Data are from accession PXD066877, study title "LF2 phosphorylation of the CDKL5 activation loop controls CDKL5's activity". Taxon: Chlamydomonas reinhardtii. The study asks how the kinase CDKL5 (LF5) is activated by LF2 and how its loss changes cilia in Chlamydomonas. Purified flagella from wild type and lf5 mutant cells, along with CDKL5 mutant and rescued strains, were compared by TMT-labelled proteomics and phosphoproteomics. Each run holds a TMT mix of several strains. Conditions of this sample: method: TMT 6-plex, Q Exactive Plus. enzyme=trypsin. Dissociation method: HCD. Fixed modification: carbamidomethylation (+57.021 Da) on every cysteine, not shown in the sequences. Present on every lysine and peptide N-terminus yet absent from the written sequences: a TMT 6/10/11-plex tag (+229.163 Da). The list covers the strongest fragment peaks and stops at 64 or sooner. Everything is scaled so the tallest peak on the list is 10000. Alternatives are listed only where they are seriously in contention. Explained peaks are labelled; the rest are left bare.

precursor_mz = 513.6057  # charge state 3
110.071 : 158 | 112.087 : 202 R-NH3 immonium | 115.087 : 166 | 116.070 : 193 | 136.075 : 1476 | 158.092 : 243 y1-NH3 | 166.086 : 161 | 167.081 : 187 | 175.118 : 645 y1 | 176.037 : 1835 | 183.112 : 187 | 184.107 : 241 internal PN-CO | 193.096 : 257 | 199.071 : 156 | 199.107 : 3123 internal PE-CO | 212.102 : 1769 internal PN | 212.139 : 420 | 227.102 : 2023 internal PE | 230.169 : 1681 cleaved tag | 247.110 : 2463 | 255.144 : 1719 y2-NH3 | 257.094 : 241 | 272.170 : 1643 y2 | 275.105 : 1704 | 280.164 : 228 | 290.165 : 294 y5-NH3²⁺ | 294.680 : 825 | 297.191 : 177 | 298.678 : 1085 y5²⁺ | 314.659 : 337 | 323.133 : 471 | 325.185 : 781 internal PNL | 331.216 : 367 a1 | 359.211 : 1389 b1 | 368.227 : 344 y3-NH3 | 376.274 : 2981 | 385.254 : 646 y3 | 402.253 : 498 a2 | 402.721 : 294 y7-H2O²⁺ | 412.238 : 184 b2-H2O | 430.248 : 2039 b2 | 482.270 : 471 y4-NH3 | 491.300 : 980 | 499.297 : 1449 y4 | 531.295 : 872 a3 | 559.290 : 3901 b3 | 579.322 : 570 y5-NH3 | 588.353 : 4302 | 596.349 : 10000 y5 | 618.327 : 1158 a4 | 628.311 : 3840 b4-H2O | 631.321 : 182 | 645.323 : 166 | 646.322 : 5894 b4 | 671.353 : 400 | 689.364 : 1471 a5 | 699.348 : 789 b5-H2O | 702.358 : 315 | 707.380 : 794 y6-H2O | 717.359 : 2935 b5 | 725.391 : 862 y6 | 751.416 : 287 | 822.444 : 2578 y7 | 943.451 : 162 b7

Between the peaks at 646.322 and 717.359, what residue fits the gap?
The residue matching the gap of 71.037 is alanine (A), residue mass 71.037.

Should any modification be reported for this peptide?
No, there is none to report.

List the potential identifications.
#1 EAESAPEPNLPR 99%